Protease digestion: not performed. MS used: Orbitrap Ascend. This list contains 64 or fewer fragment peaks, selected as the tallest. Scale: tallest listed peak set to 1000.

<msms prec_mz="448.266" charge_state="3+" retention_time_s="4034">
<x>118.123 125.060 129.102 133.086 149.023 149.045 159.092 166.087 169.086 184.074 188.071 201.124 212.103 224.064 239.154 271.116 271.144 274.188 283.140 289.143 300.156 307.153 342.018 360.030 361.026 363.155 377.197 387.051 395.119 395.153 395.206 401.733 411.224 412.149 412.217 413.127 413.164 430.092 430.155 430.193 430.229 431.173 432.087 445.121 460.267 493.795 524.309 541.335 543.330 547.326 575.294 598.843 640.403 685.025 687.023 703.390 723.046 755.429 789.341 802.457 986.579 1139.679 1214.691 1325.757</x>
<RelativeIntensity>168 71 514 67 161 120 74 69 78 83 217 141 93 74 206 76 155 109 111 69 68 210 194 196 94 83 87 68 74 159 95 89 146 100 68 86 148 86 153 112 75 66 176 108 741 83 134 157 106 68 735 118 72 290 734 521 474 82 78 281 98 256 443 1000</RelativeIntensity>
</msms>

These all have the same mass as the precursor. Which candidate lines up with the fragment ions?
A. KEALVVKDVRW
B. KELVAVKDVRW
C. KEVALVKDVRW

(C)
A count of matched b and y ions gives 9 for A, 9 for B and 11 for C.

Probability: 0.99
Peak identities: 159.092 -> W immonium, 300.156 -> int. EVA, 401.733 -> y6++, 411.224 -> b4-NH3+, 460.267 -> y3+, 493.795 -> y8++, 524.309 -> b5-NH3+, 541.335 -> b5+, 543.330 -> y9++, 575.294 -> y4+, 598.843 -> y10-H2O++, 640.403 -> b6+, 703.390 -> y5+, 802.457 -> y6+, 986.579 -> y8+, 1214.691 -> y10+